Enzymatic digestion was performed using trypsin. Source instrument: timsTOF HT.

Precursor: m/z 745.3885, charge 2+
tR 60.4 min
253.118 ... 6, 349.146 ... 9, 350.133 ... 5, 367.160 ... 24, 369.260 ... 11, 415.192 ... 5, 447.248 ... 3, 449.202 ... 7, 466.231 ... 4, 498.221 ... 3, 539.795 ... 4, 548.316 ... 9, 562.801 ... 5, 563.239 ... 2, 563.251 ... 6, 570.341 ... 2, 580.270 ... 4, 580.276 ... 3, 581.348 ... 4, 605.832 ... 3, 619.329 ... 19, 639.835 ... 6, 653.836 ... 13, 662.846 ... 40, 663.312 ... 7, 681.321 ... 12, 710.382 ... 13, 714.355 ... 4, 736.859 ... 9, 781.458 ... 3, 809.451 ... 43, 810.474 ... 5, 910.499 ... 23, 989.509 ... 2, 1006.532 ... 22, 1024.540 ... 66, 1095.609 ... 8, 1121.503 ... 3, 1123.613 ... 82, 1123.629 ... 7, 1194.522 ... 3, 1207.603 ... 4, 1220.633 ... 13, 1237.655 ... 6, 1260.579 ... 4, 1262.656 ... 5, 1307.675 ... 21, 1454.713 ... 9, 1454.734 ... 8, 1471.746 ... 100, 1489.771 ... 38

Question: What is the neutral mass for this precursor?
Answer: Take the m/z, subtract 1.00728, multiply what remains by 2, and you get 1488.762 Da.

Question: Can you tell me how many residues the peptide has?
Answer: 13 residues in total.

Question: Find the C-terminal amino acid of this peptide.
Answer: Phenylalanine (F).

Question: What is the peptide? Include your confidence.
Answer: VIRPDEVTNVNSF
Certainty: 0.99

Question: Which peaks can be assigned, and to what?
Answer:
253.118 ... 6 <y2+>, 349.146 ... 9 <y3-H2O+>, 350.133 ... 5 <y3-NH3+>, 367.160 ... 24 <y3+>, 369.260 ... 11 <b3+>, 415.192 ... 5 <int NVNS>, 447.248 ... 3 <none>, 449.202 ... 7 <y4-NH3+>, 466.231 ... 4 <y4+>, 498.221 ... 3 <none>, 539.795 ... 4 <none>, 548.316 ... 9 <none>, 562.801 ... 5 <none>, 563.239 ... 2 <none>, 563.251 ... 6 <y5-NH3+>, 570.341 ... 2 <none>, 580.270 ... 4 <y5+>, 580.276 ... 3 <none>, 581.348 ... 4 <b5+>, 605.832 ... 3 <none>, 619.329 ... 19 <b11++>, 639.835 ... 6 <none>, 653.836 ... 13 <b12-H2O++>, 662.846 ... 40 <b12++>, 663.312 ... 7 <y6-H2O+>, 681.321 ... 12 <y6+>, 710.382 ... 13 <b6+>, 714.355 ... 4 <none>, 736.859 ... 9 <none>, 781.458 ... 3 <a7+>, 809.451 ... 43 <b7+>, 810.474 ... 5 <none>, 910.499 ... 23 <b8+>, 989.509 ... 2 <none>, 1006.532 ... 22 <b9-H2O+>, 1024.540 ... 66 <b9+>, 1095.609 ... 8 <a10+>, 1121.503 ... 3 <y10+>, 1123.613 ... 82 <b10+>, 1123.629 ... 7 <none>, 1194.522 ... 3 <none>, 1207.603 ... 4 <none>, 1220.633 ... 13 <b11-NH3+>, 1237.655 ... 6 <b11+>, 1260.579 ... 4 <y11-NH3+>, 1262.656 ... 5 <none>, 1307.675 ... 21 <none>, 1454.713 ... 9 <none>, 1454.734 ... 8 <none>, 1471.746 ... 100 <none>, 1489.771 ... 38 <parent+>

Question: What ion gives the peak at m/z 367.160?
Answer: The peak at m/z 367.160 is y3+: the last 3 residues (NSF), charge 1+.